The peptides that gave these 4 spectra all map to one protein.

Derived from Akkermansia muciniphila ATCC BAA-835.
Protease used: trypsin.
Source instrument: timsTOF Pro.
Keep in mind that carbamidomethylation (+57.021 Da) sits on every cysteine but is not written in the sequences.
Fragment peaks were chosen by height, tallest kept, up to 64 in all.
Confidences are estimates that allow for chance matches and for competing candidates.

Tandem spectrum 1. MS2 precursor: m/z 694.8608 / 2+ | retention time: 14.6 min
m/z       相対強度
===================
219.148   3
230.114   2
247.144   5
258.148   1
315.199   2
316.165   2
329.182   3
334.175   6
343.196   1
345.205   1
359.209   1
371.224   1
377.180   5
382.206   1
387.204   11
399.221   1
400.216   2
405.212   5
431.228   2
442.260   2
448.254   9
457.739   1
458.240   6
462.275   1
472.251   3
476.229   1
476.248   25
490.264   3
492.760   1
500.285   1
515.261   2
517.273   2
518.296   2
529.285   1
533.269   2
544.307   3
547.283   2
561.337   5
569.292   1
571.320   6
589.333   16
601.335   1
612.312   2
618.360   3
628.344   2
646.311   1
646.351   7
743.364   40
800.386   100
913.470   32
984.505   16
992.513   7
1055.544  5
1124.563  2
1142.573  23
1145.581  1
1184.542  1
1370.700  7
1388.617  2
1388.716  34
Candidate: FVSAAIGPEAEAAR
Confidence in the match: very high
Next best: -
Assignments: 219.148 [a2+]; 230.114 [internal SAA]; 247.144 [b2+]; 316.165 [b3-H2O+]; 329.182 [internal VSAA]; 334.175 [b3+]; 343.196 [internal SAAI]; 387.204 [b4-H2O+]; 405.212 [b4+]; 448.254 [a5+]; 458.240 [b5-H2O+]; 476.248 [b5+]; 492.760 [y10++]; 517.273 [y5+]; 561.337 [a6+]; 571.320 [b6-H2O+]; 589.333 [b6+]; 618.360 [a7+]; 628.344 [b7-H2O+]; 646.311 [y6+]; 646.351 [b7+]; 743.364 [y7+]; 800.386 [y8+]; 913.470 [y9+]; 984.505 [y10+]; 1055.544 [y11+]; 1124.563 [y12-H2O+]; 1142.573 [y12+]; 1388.716 [precursor+]

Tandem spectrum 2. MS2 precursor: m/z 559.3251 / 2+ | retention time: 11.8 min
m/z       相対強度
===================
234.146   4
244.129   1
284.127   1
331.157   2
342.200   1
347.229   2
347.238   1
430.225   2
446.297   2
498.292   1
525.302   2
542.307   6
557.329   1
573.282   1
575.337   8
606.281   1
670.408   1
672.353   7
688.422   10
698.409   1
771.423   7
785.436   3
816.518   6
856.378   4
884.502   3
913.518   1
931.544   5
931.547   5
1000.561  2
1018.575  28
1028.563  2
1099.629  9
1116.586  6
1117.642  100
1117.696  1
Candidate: VSDKIEVLSK
Confidence in the match: very high
Next best: -
Assignments: 234.146 [y2+]; 284.127 [b3-H2O+]; 342.200 [internal IEV]; 347.229 [y3+]; 430.225 [b4+]; 446.297 [y4+]; 525.302 [b5-H2O+]; 557.329 [y5-H2O+]; 575.337 [y5+]; 670.408 [y6-H2O+]; 672.353 [b6+]; 688.422 [y6+]; 771.423 [b7+]; 816.518 [y7+]; 884.502 [b8+]; 931.547 [y8+]; 1000.561 [y9-H2O+]; 1018.575 [y9+]; 1117.642 [precursor+]

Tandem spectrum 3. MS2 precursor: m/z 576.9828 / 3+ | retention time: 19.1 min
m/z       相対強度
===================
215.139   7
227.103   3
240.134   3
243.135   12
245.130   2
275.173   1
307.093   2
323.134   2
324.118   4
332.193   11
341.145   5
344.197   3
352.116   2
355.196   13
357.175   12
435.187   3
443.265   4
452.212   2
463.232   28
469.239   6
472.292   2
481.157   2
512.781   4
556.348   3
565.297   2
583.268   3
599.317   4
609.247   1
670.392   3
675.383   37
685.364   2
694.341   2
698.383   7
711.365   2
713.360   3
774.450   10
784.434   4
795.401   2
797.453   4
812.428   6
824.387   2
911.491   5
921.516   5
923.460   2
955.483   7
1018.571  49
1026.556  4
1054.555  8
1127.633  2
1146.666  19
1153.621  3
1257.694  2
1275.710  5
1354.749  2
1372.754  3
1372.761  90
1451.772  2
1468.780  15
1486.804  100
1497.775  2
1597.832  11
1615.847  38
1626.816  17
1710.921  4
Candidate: LENPEKPFVVIMGGAK
Confidence in the match: very high
Next best: -
Assignments: 215.139 [a2+]; 227.103 [internal PE]; 243.135 [b2+]; 245.130 [internal IM]; 275.173 [y3+]; 323.134 [internal ENP-H2O]; 332.193 [y4+]; 341.145 [internal ENP]; 344.197 [internal PFV]; 355.196 [internal PEK]; 357.175 [b3+]; 443.265 [internal PFVV]; 463.232 [y5+]; 469.239 [b8-H2O++]; 472.292 [internal KPFV]; 556.348 [internal PFVVI]; 583.268 [b5+]; 599.317 [internal PEKPF]; 675.383 [y7+]; 694.341 [b6-NH3+]; 698.383 [internal PEKPFV]; 711.365 [b6+]; 774.450 [y8+]; 921.516 [y9+]; 955.483 [b8+]; 1018.571 [y10+]; 1026.556 [a9+]; 1054.555 [b9+]; 1146.666 [y11+]; 1153.621 [b10+]; 1257.694 [y12-H2O+]; 1275.710 [y12+]; 1354.749 [y13-H2O+]; 1372.761 [y13+]; 1468.780 [y14-H2O+]; 1486.804 [y14+]; 1597.832 [y15-H2O+]; 1615.847 [y15+]

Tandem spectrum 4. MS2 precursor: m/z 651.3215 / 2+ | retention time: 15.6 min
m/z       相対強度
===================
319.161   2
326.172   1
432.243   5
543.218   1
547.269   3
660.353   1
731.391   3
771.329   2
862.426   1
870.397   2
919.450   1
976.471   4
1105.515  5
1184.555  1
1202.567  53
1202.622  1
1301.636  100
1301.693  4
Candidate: VPEGGMAIDIGDK
Confidence in the match: very high
Next best: -
Assignments: 319.161 [y3+]; 326.172 [b3+]; 432.243 [y4+]; 543.218 [internal PEGGMA]; 547.269 [y5+]; 660.353 [y6+]; 731.391 [y7+]; 862.426 [y8+]; 870.397 [b9+]; 919.450 [y9+]; 976.471 [y10+]; 1105.515 [y11+]; 1184.555 [y12-H2O+]; 1202.567 [y12+]; 1301.636 [precursor+]

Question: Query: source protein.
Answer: Phosphoglycerate kinase (pgk, B2UKW8).

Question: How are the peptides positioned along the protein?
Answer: FVSAAIGPEAEAAR (90-103), LENPEKPFVVIMGGAK (183-198), VSDKIEVLSK (199-208), VPEGGMAIDIGDK (291-303).

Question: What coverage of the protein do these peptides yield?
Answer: They account for 53 of the protein's 403 residues (13%).